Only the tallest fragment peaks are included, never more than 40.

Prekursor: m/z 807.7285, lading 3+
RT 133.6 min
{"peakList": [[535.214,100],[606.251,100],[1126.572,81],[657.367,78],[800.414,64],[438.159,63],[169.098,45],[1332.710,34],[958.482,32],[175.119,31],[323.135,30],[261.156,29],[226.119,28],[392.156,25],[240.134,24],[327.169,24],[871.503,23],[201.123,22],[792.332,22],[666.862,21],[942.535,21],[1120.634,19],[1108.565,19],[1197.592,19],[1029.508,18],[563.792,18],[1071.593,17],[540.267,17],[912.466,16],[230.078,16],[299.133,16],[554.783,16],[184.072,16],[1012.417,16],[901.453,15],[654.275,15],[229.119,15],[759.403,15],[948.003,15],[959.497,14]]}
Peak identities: 169.10: internal PA; 226.12: internal PAG; 230.08: internal ND; 240.13: internal APA; 261.16: y(2); 323.14: b(3); 327.17: internal PAGT; 438.16: b(4); 535.21: b(5); 540.27: internal PDDVI; 554.78: y(11)-H2O++; 563.79: y(11)++; 606.25: b(6); 792.33: b(7); 800.41: y(7); 901.45: y(8); 958.48: y(9); 1012.42: b(9); 1029.51: y(10); 1108.57: y(11)-H2O; 1126.57: y(11); 1197.59: y(12)
ID: (-18.01)-EPNDPAWYGLVAPAGTPDDVINK (more likely than not)
Neutral mass: 2420.164 Da

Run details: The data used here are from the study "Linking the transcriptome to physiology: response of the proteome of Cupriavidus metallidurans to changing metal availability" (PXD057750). The biological material was derived from Cupriavidus metallidurans CH34. The sample: medium: Tris-buffered mineral salt medium with sodium gluconate. Digest: trypsin. MS/MS on Orbitrap Exploris 480, fragmentation by HCD.